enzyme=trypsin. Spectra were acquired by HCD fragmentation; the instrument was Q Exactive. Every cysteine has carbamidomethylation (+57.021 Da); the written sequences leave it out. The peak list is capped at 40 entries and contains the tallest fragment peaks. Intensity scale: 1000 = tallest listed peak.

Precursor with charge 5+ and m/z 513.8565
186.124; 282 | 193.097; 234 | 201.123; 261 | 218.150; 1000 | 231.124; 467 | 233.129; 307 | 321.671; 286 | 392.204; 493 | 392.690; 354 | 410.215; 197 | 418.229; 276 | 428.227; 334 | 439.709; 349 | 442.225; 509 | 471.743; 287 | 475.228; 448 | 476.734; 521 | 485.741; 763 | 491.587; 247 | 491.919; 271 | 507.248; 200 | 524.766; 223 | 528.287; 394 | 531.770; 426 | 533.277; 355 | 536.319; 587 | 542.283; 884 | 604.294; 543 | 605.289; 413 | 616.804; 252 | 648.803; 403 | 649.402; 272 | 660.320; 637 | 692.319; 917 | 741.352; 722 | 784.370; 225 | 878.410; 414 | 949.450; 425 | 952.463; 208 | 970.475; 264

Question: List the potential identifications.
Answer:
#1 SGKHPYNVSLVSSM(ox)IAHHGEAEAK	very strong

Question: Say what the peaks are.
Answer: {"186.124": "internal-GK", "201.123": "y2-NH3+", "218.150": "y2+", "392.204": "b4-H2O+", "392.690": "b7++", "410.215": "b4+", "418.229": "y4+", "439.709": "y8++", "442.225": "b8++", "475.228": "y9++", "476.734": "b9-H2O++", "485.741": "b9++", "531.770": "y10++", "533.277": "b10-H2O++", "542.283": "b10++", "604.294": "y6+", "605.289": "y11++", "616.804": "y12-CH4SO++", "648.803": "y12++", "660.320": "y13-CH4SO++", "692.319": "y13++", "741.352": "y7+", "784.370": "b7+", "878.410": "y8+", "949.450": "y9+", "952.463": "b9-H2O+", "970.475": "b9+"}

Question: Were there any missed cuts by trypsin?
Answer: 1, located after K3.